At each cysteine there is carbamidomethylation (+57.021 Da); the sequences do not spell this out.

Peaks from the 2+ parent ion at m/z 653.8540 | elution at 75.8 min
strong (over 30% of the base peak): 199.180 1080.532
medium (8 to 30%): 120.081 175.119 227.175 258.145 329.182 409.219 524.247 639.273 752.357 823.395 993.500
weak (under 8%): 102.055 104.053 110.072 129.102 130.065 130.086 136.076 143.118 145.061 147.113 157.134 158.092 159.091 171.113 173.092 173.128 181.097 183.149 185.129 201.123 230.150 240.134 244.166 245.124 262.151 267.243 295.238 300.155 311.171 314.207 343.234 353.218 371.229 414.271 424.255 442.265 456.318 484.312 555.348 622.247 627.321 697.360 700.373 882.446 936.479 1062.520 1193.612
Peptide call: IISGLAIDDFSR - 0.99
Mods: none
Precursor error: +0.4 ppm
Matched intensity: 87%
Cleavages seen: 11 of 11
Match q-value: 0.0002
Measured neutral mass: 1305.693 Da
Order not shown by the fragments: none
Fragment matches: 120.081 imm(F); 143.118 internal-GL-CO; 145.061 internal-SG; 157.134 internal-LA-CO; 158.092 y1-NH3; 171.113 internal-GL; 173.128 internal-IS-CO; 175.119 y1; 185.129 internal-LA; 199.180 a2; 201.123 internal-IS; 227.175 b2; 240.134 internal-ISG-H2O; 245.124 y2-NH3; 258.145 internal-ISG; 262.151 y2; 300.155 internal-AID; 314.207 b3; 329.182 internal-SGLA; 343.234 a4; 353.218 b4-H2O; 371.229 b4; 409.219 y3; 456.318 a5; 484.312 b5; 524.247 y4; 555.348 b6; 622.247 y5-NH3; 639.273 y5; 752.357 y6; 823.395 y7; 936.479 y8; 993.500 y9; 1062.520 y10-H2O; 1080.532 y10; 1193.612 y11

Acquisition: Proteolysis: trypsin. Note that the instrument was Q Exactive.